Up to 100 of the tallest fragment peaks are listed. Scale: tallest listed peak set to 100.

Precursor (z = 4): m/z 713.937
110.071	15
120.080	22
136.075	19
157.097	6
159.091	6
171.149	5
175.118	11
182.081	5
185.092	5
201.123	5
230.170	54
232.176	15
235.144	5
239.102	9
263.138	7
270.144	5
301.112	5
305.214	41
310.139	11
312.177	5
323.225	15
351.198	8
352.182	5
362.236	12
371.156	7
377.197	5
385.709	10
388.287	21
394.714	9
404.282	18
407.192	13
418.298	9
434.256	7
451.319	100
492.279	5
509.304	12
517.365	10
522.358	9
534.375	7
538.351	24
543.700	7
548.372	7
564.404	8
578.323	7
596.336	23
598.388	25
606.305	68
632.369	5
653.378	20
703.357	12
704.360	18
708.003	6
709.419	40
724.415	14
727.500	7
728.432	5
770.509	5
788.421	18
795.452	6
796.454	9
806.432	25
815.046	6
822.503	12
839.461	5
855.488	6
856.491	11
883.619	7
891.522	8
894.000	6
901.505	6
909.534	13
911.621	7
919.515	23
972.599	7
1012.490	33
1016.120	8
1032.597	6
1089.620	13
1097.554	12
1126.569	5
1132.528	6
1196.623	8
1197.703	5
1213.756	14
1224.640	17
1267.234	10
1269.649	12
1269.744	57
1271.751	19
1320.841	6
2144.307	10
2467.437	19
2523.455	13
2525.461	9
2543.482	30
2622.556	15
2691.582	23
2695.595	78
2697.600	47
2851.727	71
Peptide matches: {"(+304.21)-GFSLLSAEDK(+304.21)EALK(+304.21)K(+304.21)": 0.99}
Modifications: a TMTpro tag on the N-terminus, a TMTpro tag on K10, a TMTpro tag on K14 and a TMTpro tag on K15
Calculated monoisotopic mass: 2851.7165 Da
Explained intensity: 23%
Bonds covered: 10 of 14
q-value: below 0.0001
Species: Mus musculus
Measured neutral mass: 2851.719 Da
Order not shown by the fragments: A7-D9, K10-E11, A12-L13
Peak labels:
- y1, 451.32
- y2, 883.62
- y4²⁺, 534.38
- y6²⁺, 815.05
- y6³⁺, 543.70
- y9²⁺, 972.60
- y10²⁺, 1016.12
- y11, 2144.31
- b1, 362.24
- b2, 509.30
- b3, 596.34
- b4, 709.42
- b5, 822.50
- b6, 909.53
- b9, 1224.64
- b3-H2O, 578.32
- b6-H2O, 891.52
- Imm-F, 120.08
- intact tag, 305.21

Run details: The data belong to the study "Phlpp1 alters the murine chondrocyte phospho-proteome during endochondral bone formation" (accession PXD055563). Source organism: Mus musculus. The sample: material: chondrocytes; extract: total protein (unenriched); fraction: 06. Digestion was done with trypsin. The measurements were made on Orbitrap Fusion Lumos.